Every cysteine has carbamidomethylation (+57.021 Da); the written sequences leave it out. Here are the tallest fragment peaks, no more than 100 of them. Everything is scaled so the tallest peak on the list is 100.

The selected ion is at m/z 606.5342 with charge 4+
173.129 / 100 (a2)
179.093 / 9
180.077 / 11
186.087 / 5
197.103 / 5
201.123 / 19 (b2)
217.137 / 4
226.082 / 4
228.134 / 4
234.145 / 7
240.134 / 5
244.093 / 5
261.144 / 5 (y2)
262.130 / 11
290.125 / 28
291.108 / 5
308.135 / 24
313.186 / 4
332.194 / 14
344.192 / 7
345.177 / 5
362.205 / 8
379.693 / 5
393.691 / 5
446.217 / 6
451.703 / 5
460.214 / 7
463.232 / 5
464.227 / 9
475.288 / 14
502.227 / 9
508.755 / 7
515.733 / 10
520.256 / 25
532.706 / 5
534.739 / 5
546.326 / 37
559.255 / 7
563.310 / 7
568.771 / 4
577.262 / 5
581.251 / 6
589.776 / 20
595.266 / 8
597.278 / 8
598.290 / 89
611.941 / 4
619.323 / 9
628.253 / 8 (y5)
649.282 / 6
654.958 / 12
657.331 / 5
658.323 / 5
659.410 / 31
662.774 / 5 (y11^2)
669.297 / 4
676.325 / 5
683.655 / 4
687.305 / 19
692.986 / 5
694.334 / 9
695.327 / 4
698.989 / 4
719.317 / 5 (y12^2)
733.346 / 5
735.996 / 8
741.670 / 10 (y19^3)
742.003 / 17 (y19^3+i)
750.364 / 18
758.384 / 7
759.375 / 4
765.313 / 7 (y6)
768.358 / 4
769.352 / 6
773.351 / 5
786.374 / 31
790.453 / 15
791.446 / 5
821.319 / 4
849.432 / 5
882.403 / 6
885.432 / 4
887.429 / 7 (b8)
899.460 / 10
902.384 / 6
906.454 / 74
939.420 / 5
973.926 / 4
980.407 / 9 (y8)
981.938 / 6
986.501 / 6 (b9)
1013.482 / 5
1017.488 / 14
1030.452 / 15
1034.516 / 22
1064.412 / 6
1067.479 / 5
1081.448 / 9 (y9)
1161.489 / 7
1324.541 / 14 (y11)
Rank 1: TVETRDGQVINETSQHHDDLE
Probability: 0.99
PTMs: none | Chemical formula: C98H155N31O41 | Calculated monoisotopic mass: 2422.0997 Da | Error: +3.3 ppm | Matched intensity: 20% | Bond coverage: 9 of 20 | Order not fixed by the main ion series: T1-V2, E3-Q8, N11-E12, S14-Q15, H17-D19, L20-E21

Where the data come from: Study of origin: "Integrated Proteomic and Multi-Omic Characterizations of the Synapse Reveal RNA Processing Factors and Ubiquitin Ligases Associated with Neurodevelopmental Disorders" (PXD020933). Species listed for the study: Homo sapiens and Mus musculus. Sample details: strain: hiPSC-derived induced neurons; material: induced neurons; time: 3 weeks; extract: postsynaptic density fraction. Proteolytic enzyme: trypsin. Mass spectrometer Q Exactive, fragmentation HCD.